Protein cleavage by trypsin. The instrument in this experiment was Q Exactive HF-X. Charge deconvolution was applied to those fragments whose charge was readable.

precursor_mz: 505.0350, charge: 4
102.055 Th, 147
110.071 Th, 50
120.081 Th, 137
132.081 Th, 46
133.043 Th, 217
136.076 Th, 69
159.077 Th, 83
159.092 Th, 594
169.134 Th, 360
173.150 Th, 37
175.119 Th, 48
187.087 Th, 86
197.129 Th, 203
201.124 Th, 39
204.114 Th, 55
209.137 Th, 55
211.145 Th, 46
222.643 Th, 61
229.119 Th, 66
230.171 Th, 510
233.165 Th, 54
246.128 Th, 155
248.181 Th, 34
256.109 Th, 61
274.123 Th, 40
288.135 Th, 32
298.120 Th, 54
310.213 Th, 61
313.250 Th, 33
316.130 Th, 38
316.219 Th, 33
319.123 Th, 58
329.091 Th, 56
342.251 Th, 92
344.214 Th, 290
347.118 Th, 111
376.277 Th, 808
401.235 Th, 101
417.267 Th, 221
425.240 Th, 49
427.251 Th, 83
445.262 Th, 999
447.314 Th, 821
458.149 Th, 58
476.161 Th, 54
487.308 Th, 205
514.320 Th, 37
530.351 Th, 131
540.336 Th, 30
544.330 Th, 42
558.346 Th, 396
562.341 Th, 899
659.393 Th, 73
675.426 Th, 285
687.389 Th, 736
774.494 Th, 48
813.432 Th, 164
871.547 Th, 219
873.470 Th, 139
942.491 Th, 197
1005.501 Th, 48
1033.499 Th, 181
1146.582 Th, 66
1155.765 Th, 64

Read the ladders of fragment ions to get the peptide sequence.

The precursor, m/z 505.0350 with charge state 4+, has neutral mass 2016.111 Da.

y ladder as read from the C-terminus, with water plus a proton (19.018) as the base:
y1 376.277: +357.259 = K(+229.16)
y2 447.314: +71.037 = A
y3 562.341: +115.027 = D
y4 675.426: +113.085 = L/I
y5 774.494: +99.068 = V
y6 871.547: +97.053 = P
Remainder from the last y ion to MH+: 1145.57 = a gap, not read here

Take a proton (1.007) as the start and read the b series from the N-terminus:
b1 344.214: +343.207 = N with the terminal +229.16
b2 445.262: +101.048 = T
b3 558.346: +113.084 = L/I
b4 687.389: +129.043 = E
b5 873.470: +186.081 = W
b6 1033.499: +160.029 = C(+57.02)
b7 1146.582: +113.083 = L/I

The peptide (+229.16)-NTLEWC(+57.02)LPVIDAK(+229.16) is the match, with a theoretical mass of 2016.112 Da. These steps cannot tell L from I.

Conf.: confident
Interpreted peaks:
ion	m/z
immonium E	102.06
immonium C(cam)	133.04
immonium W	159.09
PV-CO internal	169.13
PV internal	197.13
ID-CO internal	201.12
LP internal	211.15
ID internal	229.12
tag ion	230.17
C(+57.02)L-CO internal	246.13
C(+57.02)L internal	274.12
EW-CO internal	288.14
EW-H2O internal	298.12
LPV internal	310.21
EW internal	316.13
a1+	316.22
WC(+57.02)-CO internal	319.12
b1+	344.21
WC(+57.02) internal	347.12
y1+	376.28
a2+	417.27
PVID internal	425.24
b2-H2O+	427.25
b2+	445.26
y2+	447.31
EWC(+57.02)-H2O internal	458.15
EWC(+57.02) internal	476.16
a3+	530.35
b3-H2O+	540.34
y3-H2O+	544.33
b3+	558.35
y3+	562.34
a4+	659.39
y4+	675.43
b4+	687.39
y5+	774.49
y6+	871.55
b5+	873.47
a6+	1005.50
b6+	1033.50
b7+	1146.58